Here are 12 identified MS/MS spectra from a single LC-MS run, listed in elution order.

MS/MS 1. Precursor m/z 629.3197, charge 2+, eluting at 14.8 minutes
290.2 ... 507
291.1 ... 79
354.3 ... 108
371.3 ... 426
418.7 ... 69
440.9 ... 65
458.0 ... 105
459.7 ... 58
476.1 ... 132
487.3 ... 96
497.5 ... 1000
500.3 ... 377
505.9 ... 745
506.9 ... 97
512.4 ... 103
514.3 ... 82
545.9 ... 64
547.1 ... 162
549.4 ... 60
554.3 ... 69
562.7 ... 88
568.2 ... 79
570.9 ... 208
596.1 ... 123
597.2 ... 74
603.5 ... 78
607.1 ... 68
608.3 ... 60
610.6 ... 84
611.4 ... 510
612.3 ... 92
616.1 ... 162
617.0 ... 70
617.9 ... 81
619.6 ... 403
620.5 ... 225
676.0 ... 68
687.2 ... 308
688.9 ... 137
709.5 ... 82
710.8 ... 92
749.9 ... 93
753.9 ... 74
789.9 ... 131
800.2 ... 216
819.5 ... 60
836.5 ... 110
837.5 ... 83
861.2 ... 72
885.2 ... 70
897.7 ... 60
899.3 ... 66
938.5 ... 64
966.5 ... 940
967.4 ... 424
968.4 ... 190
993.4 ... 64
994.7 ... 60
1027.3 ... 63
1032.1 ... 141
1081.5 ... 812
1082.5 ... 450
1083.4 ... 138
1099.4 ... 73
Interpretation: TEQVIAENPEK
Confidence in the match: very strong
PTMs: none; Bond coverage: 7 of 10; Stretches of unproven order: T1-E2, P9-K11
Identified fragments:
687.2 y6
800.2 y7
616.1 y5
458.0 b4
487.3 y4
514.3 y9++
617.0 y5 iso1
885.2 b8
899.3 y8
440.9 b4-NH3
1027.3 y9

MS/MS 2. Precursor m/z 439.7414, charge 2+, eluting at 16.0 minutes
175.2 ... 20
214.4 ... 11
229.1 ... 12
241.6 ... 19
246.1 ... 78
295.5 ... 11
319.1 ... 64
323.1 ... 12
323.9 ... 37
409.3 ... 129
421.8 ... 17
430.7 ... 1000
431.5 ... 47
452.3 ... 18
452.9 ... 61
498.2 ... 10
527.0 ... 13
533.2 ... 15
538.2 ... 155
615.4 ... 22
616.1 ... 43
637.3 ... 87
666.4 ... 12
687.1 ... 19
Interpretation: QIVEYAR
Confidence in the match: very strong
PTMs: none; Bond coverage: 5 of 6; Stretches of unproven order: Q1-I2
Identified fragments:
430.7 prec-H2O++
538.2 y4
409.3 y3
637.3 y5
246.1 y2
319.1 y5++
615.4 b5-H2O
175.2 y1

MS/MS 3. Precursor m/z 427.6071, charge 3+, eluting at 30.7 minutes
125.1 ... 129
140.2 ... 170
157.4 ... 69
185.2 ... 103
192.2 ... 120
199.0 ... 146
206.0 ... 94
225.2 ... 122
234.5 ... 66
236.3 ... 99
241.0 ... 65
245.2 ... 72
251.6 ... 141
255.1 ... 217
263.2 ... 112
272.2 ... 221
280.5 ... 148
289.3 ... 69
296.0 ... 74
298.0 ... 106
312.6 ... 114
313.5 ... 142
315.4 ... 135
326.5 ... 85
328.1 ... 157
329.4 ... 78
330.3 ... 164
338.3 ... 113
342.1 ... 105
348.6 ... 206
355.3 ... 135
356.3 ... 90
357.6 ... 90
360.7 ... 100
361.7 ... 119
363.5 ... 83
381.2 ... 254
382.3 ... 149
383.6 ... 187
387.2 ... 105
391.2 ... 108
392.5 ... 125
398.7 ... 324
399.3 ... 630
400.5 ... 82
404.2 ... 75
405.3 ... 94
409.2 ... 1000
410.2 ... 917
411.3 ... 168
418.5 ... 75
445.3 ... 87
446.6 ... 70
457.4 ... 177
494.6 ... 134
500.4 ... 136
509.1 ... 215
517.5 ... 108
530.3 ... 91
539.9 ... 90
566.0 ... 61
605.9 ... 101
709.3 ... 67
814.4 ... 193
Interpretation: APIGAVLTGVVKR
Confidence in the match: strong
PTMs: none; Bond coverage: 4 of 12; Stretches of unproven order: P2-I3, G4-V6, T8-R13
Identified fragments:
255.1 b6++
330.3 y6++
500.4 y10++
404.2 y12+++

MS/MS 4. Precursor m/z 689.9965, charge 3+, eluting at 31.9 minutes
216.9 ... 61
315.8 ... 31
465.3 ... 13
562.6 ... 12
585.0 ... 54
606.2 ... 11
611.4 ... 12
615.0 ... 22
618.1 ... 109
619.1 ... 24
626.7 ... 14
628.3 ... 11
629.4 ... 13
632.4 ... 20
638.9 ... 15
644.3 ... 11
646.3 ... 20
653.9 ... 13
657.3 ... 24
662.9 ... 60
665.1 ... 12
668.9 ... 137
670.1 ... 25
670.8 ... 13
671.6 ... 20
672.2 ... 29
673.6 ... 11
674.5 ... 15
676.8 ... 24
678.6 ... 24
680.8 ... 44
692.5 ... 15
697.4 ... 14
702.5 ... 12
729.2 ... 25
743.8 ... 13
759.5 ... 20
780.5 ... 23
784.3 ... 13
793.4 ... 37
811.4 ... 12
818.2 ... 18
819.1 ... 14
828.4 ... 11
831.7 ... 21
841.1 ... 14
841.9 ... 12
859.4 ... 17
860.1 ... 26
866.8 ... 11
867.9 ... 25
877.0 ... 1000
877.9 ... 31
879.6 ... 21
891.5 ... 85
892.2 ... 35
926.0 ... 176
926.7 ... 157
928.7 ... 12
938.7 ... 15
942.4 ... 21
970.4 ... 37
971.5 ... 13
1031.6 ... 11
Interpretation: SEVPVVDDYKFGFHDDAK
Confidence in the match: very strong
PTMs: none; Bond coverage: 5 of 17; Stretches of unproven order: S1-E2, P4-V6, D7-G12, F13-D16, A17-K18
Identified fragments:
877.0 y15++
926.0 b16++
926.7 y16++
668.9 b12++
618.1 y16+++
216.9 b2
729.2 y12++

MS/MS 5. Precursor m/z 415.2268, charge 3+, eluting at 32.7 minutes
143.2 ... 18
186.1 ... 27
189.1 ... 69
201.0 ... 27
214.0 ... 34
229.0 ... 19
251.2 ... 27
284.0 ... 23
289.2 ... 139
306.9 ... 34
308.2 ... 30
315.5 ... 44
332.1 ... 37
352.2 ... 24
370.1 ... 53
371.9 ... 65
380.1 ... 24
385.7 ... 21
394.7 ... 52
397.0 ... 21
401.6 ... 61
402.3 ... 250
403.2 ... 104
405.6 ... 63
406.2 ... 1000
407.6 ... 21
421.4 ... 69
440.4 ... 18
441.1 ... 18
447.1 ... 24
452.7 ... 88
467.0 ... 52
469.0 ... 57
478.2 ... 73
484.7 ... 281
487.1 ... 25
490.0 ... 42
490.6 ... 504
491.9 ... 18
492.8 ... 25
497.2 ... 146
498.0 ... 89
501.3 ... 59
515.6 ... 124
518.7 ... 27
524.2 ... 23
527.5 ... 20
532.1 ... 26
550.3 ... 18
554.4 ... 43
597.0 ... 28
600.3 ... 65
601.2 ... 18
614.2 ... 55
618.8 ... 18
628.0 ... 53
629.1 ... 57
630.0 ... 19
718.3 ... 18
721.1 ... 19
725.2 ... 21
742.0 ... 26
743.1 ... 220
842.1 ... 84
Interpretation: NVGTIEEVLNR
Confidence in the match: very strong
PTMs: none; Bond coverage: 7 of 10; Stretches of unproven order: N1-V2, T4-I5, N10-R11
Identified fragments:
402.3 y3
743.1 b7
289.2 y2
515.6 y9++
842.1 b8
501.3 y4
614.2 b6
214.0 b2
186.1 a2
487.1 y8++
380.1 y6++

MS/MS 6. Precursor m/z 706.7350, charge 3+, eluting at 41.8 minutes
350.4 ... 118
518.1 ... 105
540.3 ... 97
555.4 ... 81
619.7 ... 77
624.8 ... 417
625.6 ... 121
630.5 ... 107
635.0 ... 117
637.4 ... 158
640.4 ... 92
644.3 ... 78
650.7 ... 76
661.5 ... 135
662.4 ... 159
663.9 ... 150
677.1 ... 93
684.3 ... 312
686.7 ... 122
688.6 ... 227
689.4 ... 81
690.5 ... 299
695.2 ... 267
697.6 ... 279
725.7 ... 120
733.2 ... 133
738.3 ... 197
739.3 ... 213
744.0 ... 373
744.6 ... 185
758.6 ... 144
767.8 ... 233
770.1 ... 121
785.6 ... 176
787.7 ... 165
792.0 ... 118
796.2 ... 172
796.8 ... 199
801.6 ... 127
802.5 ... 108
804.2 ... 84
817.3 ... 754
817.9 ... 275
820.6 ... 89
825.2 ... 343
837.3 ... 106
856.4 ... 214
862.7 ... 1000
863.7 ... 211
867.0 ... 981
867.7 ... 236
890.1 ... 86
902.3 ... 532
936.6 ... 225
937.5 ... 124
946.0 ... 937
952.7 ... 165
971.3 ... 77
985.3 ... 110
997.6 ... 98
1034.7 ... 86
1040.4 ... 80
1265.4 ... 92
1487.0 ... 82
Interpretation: LNSAVFPGIQGGPLEHVIAAK
Confidence in the match: strong
PTMs: none; Bond coverage: 7 of 20; Stretches of unproven order: L1-N2, P7-G11, G12-P13, L14-K21
Identified fragments:
867.0 y17++
946.0 y19++
817.3 y16++
902.3 y18++
744.0 y15++
518.1 y10++
1034.7 y10
619.7 b13++

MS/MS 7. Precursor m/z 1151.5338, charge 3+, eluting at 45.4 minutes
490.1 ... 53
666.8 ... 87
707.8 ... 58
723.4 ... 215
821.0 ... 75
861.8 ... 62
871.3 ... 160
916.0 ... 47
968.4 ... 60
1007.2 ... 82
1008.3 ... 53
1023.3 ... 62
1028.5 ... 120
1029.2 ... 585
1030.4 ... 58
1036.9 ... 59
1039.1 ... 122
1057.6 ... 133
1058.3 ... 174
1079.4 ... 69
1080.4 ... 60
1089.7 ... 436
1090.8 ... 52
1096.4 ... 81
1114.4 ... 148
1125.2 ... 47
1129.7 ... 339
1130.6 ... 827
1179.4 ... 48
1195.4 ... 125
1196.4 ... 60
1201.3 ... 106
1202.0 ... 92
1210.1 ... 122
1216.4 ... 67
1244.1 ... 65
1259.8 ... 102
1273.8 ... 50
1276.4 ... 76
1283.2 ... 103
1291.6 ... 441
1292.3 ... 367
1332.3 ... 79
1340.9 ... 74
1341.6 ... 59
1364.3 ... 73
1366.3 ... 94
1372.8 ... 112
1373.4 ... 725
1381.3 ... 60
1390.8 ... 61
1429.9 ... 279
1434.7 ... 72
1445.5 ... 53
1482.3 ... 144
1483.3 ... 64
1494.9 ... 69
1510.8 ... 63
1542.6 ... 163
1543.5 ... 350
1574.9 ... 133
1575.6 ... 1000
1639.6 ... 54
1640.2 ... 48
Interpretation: (-17.03)-QGISPELYYQITGTTEKDLHVQM(+15.99)ESDADER
Confidence in the match: very strong
PTMs: cyclisation to pyroglutamate on the N-terminus and oxidation on M23; Bond coverage: 15 of 29; Stretches of unproven order: Q1-S4, P5-E6, Q10-I11, G13-D18, M23-E24, S25-D26, A27-D28, E29-R30
Identified fragments:
1575.6 b28++
1373.4 y23++
1029.2 y26+++
1291.6 y22++
1089.7 y19++
1129.7 b20++
1429.9 y24++
723.4 y12++
1542.6 y26++ or y13-H2O
871.3 b8
1482.3 b26++
1195.4 y10
1039.1 y18++
1210.1 y21++
1201.3 y21-H2O++
666.8 y11++
1096.4 y9
1332.3 y11
1364.3 y23-H2O++
1079.4 y9-NH3
1196.4 y10 iso1
968.4 y8
1381.3 b24++
1445.5 y12
490.1 y4
1179.4 b21++

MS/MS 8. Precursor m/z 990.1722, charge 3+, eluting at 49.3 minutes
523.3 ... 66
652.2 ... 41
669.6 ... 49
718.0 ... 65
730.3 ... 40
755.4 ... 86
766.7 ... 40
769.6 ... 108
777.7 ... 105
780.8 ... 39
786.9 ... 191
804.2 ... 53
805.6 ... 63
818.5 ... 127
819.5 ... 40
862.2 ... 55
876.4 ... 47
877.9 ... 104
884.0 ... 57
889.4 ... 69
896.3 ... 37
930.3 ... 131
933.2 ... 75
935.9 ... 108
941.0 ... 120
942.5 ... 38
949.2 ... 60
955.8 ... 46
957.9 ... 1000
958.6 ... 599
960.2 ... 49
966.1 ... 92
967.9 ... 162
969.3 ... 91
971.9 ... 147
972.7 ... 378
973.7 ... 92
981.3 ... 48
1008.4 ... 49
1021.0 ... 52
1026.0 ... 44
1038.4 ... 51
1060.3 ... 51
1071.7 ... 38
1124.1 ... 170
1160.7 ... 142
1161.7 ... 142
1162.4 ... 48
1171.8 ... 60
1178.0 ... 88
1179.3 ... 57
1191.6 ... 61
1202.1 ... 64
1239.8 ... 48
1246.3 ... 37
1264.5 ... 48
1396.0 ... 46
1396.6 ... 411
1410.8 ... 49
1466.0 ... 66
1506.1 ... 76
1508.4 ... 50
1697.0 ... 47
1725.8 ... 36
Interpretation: GVEAGKISGAVGTFANIPPFVEEYVC(+57.02)EK
Confidence in the match: strong
PTMs: carbamidomethylation on C26; Bond coverage: 7 of 27; Stretches of unproven order: G1-V11, T13-N16, V21-E22, E23-K28
Identified fragments:
957.9 b20++
1396.6 y11
786.9 b17++
971.9 y16++
969.3 b11
755.4 y12++
884.0 b19++
1038.4 y8-NH3
730.3 b16++
1071.7 b22++

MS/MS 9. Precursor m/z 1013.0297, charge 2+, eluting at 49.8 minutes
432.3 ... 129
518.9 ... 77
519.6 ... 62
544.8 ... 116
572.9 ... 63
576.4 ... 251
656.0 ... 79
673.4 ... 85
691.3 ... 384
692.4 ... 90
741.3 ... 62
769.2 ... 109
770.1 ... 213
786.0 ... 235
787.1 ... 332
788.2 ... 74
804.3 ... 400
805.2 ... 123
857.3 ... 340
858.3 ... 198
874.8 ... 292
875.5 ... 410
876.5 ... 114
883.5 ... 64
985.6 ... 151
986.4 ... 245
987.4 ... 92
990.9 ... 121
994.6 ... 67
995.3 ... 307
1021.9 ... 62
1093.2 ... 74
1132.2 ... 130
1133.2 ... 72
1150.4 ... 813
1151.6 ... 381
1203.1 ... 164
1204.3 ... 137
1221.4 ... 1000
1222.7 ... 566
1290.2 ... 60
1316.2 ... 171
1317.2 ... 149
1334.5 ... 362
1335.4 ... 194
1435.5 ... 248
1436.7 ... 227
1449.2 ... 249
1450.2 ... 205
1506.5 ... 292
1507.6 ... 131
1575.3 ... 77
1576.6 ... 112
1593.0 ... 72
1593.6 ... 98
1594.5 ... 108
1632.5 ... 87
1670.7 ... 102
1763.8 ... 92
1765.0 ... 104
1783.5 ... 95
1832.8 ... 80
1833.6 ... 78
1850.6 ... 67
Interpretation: LQNYATIAFQALDGSGLSR
Confidence in the match: very strong
PTMs: none; Bond coverage: 8 of 18; Stretches of unproven order: L1-Q2, N3-A5, F9-S15, G16-L17
Identified fragments:
1221.4 y12
1150.4 y11
875.5 y9 or b8
804.3 y8 or b7
691.3 y7 or b6
1151.6 y11 iso1
1334.5 y13
857.3 b8-H2O
787.1 b7-NH3 or y8-NH3
1506.5 y15 or b14
1435.5 y14
1335.4 y13 iso1
1132.2 b10-H2O or y11-H2O
432.3 y4
1576.6 b15-NH3
1594.5 b15 iso1
1593.6 b15
1783.5 y17
1763.8 b17
1632.5 b16-H2O
1832.8 b18-H2O
1850.6 b18
883.5 y17-H2O++
572.9 b5-NH3

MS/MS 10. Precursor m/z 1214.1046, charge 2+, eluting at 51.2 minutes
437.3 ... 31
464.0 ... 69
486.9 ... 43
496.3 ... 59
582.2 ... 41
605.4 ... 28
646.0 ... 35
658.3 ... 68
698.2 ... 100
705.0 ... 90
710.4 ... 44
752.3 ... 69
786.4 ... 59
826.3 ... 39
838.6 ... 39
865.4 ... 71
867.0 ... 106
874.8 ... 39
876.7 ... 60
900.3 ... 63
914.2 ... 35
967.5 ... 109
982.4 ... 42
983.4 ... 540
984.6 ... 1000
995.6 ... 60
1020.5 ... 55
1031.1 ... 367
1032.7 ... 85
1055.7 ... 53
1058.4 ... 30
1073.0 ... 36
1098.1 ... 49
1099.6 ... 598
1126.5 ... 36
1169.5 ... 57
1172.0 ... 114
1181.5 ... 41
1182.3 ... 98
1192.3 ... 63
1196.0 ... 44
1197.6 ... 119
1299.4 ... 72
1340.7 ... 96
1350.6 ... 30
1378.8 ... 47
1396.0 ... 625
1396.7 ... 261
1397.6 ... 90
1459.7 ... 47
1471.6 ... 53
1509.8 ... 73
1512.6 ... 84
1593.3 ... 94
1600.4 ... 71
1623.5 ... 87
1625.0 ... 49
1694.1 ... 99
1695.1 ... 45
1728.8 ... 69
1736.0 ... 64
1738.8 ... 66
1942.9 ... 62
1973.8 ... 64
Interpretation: ISGAVGTFANIPPFVEEYVC(+57.02)EK
Confidence in the match: strong
PTMs: carbamidomethylation on C20; Bond coverage: 7 of 21; Stretches of unproven order: I1-G6, T7-A9, P13-V15, Y18-K22
Identified fragments:
1031.1 b11
1396.7 y11
1197.6 a13
698.2 y5
1397.6 y11 iso1
1623.5 y13
1509.8 y12
1299.4 y10
1973.8 b19-H2O
900.3 b10-H2O
1942.9 y16
786.4 b9-H2O
1471.6 b15

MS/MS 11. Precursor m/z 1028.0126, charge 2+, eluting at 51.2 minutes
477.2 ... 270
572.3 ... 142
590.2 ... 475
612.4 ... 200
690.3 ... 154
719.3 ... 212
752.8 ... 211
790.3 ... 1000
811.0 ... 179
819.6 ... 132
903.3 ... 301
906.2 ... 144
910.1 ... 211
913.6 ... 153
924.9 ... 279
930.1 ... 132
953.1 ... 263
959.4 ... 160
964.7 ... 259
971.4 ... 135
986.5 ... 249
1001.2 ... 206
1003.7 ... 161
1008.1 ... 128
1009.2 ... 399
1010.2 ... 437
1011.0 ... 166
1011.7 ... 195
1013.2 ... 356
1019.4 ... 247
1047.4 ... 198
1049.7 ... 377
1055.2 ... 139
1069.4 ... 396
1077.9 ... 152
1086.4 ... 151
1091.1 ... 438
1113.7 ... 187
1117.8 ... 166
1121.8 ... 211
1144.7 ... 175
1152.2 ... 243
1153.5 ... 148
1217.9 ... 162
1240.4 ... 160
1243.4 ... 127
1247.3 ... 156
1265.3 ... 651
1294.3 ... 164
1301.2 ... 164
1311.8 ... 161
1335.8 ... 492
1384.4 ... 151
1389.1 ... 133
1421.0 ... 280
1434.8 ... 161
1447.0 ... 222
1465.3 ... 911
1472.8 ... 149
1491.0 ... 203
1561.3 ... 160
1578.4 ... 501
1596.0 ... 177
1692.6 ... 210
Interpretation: AFFAQTEEEVLAELNSTR
Confidence in the match: strong
PTMs: none; Bond coverage: 6 of 17; Stretches of unproven order: A1-V10, S16-R18
Identified fragments:
790.3 y7
1265.3 b11
590.2 y5
903.3 y8
477.2 y4
1152.2 b10
719.3 y6
1692.6 b15
1247.3 b11-H2O
906.2 b8-H2O
1243.4 y11-NH3

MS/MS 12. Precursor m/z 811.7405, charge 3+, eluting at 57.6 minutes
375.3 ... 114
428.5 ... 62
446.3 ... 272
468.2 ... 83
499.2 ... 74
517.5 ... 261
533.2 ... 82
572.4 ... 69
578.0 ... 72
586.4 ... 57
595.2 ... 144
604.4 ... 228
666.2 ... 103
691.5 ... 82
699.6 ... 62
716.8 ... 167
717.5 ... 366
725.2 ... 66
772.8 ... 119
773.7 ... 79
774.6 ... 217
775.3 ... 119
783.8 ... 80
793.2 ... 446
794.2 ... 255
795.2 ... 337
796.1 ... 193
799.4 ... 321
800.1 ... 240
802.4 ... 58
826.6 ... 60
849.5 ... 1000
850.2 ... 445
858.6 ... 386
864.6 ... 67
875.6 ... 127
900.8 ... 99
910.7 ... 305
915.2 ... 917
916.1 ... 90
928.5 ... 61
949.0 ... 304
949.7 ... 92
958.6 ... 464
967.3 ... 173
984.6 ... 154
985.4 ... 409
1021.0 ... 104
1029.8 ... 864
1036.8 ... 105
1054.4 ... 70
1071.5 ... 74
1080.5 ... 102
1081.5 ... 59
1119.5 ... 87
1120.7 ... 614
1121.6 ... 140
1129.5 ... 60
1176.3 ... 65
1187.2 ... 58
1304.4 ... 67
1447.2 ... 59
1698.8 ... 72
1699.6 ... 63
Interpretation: YAM(+15.99)NVAETASTFAETIISAATVR
Confidence in the match: strong
PTMs: oxidation on M3; Bond coverage: 12 of 22; Stretches of unproven order: Y1-V5, T8-A9, T11-T15, V22-R23
Identified fragments:
915.2 b17++
1029.8 b20++
850.2 b16-H2O++
985.4 b19-H2O++
858.6 b16++
717.5 y7
795.2 b7
446.3 y4
517.5 y5
604.4 y6
796.1 b7 iso1
967.3 b9
595.2 b5
875.6 y17-H2O++
375.3 y3
1021.0 b20-H2O++
666.2 b6
1080.5 b21++
468.2 a4
499.2 y5-H2O
1071.5 b21-H2O++
1698.8 b16-H2O
1054.4 b10
1699.6 b16-H2O iso1
699.6 y7-H2O
802.4 b15++
586.4 y6-H2O

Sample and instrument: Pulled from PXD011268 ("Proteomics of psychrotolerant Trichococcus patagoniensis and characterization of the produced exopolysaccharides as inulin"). This one is from Trichococcus patagoniensis. Sample details: strain: DSM 18806T; material: cells; treatment: growth at 30 °C; extract: French press lysate, in-gel tryptic digest; fraction: gel slice b. The protease here was trypsin. The measurements used LTQ Orbitrap as the mass spectrometer and CID for fragmentation. Fragment tolerance: 0.5 m/z.